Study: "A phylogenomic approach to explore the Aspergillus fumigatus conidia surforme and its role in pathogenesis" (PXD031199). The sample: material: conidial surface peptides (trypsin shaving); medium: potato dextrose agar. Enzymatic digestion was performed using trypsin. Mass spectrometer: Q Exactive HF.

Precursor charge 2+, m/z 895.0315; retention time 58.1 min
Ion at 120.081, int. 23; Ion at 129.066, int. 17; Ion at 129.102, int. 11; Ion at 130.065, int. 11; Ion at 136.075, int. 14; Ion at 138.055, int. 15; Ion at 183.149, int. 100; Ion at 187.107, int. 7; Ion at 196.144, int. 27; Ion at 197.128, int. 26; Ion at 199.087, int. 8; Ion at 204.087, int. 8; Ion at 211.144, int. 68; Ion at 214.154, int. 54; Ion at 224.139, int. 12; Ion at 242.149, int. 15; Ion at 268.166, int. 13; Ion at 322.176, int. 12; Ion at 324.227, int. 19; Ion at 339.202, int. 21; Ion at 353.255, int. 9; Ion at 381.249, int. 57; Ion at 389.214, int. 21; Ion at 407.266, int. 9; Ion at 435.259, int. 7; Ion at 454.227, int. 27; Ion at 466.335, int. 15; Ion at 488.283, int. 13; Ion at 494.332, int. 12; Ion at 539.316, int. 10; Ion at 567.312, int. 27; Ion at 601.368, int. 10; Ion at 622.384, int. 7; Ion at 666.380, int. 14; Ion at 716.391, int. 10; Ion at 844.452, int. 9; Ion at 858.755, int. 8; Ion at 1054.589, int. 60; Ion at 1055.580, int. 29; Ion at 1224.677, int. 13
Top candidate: QIPIIGIPIQDLVNQK
ID confidence: very strong, 99%
Next best: none found
Chemical formula: C82H141N21O23
Monoisotopic mass: 1788.0509 Da
Error: -1.4 ppm
Protein: Hydrophobin (AFUB_057130, B0Y4B1)
Protein positions: 111-126
Peptide ends: one end was not made by the enzyme
Residues the ladder does not order: Q1-I2, I4-I7, P8-I9, N14-K16
What each peak is: 1054.589 y9+, 381.249 int(PIIG), 214.154 a2+, 454.227 int(PIQD), 567.312 int(PIQDL), 339.202 b3+, 389.214 y3+, 324.227 int(IPI), 242.149 b2+, 666.380 int(PIQDLV), 488.283 y4+, 268.166 int(GIP), 494.332 int(PIIGI), 322.176 b3-NH3+, 224.139 b2-H2O+, 129.102 y1-H2O+, 716.391 y6+, 601.368 y5+, 844.452 y7+, 435.259 b4-NH3+